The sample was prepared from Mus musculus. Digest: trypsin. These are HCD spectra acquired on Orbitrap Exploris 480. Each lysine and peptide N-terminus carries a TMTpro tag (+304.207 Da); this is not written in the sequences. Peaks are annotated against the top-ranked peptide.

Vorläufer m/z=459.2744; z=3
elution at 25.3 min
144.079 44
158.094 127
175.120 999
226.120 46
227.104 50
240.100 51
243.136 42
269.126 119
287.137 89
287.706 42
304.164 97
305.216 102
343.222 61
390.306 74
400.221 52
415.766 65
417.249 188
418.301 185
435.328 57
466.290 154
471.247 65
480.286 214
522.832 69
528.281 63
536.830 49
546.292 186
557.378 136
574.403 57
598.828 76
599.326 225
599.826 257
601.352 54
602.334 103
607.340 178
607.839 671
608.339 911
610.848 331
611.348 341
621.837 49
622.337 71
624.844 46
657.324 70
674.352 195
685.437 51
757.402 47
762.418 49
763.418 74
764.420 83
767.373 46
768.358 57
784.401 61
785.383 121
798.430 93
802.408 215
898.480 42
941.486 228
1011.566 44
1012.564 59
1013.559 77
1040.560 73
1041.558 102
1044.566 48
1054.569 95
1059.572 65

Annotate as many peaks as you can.
y1-NH3 at 158.094, y1 at 175.120, int. EI at 243.136, y2-NH3 at 287.137, b2 2+ at 287.706, y2 at 304.164, intact tag at 305.216, b3-NH3 2+ at 343.222, a1 at 390.306, y3-NH3 at 400.221, b4 2+ at 415.766, y3 at 417.249, b1 at 418.301, y7-NH3 2+ at 471.247, b5 2+ at 480.286, y4-H2O at 528.281, b6 2+ at 536.830, y4 at 546.292, b2-NH3 at 557.378, b2 at 574.403, b7 2+ at 601.352, y5-NH3 at 657.324, y5 at 674.352, b3-NH3 at 685.437, y6-H2O at 784.401, y6-NH3 at 785.383, y6 at 802.408, y7-NH3 at 941.486

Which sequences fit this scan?
LRQQEIER
How sure: 0.99
Close rivals: nothing close

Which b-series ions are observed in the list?
b1, b2, b4, b5, b6 and b7.

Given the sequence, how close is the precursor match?
Theory gives m/z 459.2707; the error is then +8.0 ppm.